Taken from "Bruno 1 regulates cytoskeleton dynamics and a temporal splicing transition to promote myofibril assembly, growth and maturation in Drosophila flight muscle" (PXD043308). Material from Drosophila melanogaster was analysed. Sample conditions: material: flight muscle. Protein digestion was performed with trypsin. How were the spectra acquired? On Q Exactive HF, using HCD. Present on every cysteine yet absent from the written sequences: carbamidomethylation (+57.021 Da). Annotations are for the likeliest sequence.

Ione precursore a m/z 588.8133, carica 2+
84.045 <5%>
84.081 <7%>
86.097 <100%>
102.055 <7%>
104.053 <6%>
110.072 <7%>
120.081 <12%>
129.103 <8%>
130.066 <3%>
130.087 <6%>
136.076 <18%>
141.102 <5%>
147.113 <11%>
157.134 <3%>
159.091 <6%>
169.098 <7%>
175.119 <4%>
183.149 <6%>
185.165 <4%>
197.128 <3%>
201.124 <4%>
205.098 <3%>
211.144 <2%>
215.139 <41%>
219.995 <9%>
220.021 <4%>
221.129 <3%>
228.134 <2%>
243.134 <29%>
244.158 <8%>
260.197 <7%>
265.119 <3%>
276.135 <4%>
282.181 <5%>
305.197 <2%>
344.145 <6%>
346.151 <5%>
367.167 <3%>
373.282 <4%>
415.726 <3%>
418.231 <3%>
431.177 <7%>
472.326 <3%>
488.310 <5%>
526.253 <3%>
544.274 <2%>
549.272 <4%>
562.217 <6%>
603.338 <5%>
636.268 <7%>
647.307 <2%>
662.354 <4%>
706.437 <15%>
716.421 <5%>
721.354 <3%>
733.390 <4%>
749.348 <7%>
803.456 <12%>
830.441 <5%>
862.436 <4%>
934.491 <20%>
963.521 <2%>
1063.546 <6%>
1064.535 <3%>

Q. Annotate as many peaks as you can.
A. Imm-E-H2O at 84.045, Imm-K-NH3 at 84.081, Imm-L/I at 86.097, Imm-E at 102.055, Imm-M at 104.053, y1-H2O+ at 129.103, y1-NH3+ at 130.087, y1+ at 147.113, int(SL) at 201.124, a2+ at 215.139, b2+ at 243.134, y2+ at 260.197, int(LDD) at 344.145, y3+ at 373.282, int(SLDD) at 431.177, y4+ at 488.310, y5+ at 603.338, y6+ at 716.421, y7+ at 803.456, y8+ at 934.491, y9+ at 1063.546

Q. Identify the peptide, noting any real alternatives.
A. IEMSLDDIIK
Estimated confidence: firm
Not ruled out: none

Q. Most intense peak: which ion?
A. The peak at m/z 86.097 is the ion Imm-L/I, which here means the immonium ion of leucine or isoleucine.